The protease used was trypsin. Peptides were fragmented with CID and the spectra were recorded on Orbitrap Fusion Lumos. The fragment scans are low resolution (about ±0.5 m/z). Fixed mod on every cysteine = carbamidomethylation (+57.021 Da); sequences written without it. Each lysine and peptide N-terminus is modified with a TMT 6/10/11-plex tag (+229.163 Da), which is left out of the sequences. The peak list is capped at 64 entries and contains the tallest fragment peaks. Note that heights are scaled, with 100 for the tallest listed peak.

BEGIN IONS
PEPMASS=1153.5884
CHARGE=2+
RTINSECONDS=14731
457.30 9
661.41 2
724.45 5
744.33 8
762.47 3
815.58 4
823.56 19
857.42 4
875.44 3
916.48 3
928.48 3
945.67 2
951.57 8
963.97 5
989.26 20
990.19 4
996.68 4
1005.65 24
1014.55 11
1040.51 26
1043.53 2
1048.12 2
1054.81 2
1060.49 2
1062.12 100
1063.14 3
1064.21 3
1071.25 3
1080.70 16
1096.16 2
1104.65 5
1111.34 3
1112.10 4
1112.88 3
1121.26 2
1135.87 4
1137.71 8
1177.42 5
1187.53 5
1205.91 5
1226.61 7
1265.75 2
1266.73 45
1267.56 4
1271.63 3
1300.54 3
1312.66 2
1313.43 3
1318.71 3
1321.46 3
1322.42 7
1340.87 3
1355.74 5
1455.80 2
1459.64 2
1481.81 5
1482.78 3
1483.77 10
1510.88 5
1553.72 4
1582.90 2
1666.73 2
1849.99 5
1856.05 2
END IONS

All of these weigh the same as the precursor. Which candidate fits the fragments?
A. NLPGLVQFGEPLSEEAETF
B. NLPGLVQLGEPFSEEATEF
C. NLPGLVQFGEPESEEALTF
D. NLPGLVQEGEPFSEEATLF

Answer: D
Series b and y, matched ions: 8 for A, 10 for B, 10 for C and 15 for D.

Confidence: high, 99%
Marked peaks: b2 at 457.30, b5 at 724.45, b6 at 823.56, b7 at 951.57, y9 at 1040.51, b8 at 1080.70, b9 at 1137.71, y11 at 1226.61, b10 at 1266.73, b10 isotope at 1267.56, y12 at 1355.74, y13 at 1483.77, b12 at 1510.88, y14 at 1582.90, y17 at 1849.99, b15 at 1856.05